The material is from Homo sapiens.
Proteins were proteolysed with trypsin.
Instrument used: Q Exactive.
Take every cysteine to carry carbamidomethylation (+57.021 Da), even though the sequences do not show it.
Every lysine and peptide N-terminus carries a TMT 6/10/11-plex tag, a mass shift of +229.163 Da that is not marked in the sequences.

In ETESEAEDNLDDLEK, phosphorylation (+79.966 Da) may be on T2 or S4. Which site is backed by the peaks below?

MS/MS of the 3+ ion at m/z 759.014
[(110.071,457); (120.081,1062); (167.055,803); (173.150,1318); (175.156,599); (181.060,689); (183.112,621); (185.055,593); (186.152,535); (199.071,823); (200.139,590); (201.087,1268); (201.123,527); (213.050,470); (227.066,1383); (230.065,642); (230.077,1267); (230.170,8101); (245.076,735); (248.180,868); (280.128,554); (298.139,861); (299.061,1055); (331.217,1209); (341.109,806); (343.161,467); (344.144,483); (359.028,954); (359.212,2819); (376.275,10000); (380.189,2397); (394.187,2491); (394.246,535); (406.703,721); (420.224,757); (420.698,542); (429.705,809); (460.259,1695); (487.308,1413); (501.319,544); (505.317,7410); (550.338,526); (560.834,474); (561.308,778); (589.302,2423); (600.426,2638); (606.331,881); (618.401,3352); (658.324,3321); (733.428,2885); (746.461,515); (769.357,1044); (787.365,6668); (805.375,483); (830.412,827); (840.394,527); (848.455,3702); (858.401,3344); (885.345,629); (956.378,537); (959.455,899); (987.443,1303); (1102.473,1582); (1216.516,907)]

The modification lies on S4, hence ETES(ph)EAEDNLDDLEK. b2 at 460.259 and b3 at 589.302 will fit S4 but will not fit T2.

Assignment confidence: 99%
Fragment matches:
int EA 201.087
int ED-H2O 227.066
int DN 230.077
cleaved tag 230.170
int ED 245.076
a1 331.217
int DNL 343.161
int LDD 344.144
b1 359.212
y1 376.275
b2 460.259
y2-H2O 487.308
y2 505.317
a3 561.308
b3 589.302
y3 618.401
b4-H3PO4 658.324
y4 733.428
b5-H3PO4 787.365
y5 848.455
b6-H3PO4 858.401
b5 885.345
b6 956.378
b7-H3PO4 987.443
b8-H3PO4 1102.473
b9-H3PO4 1216.516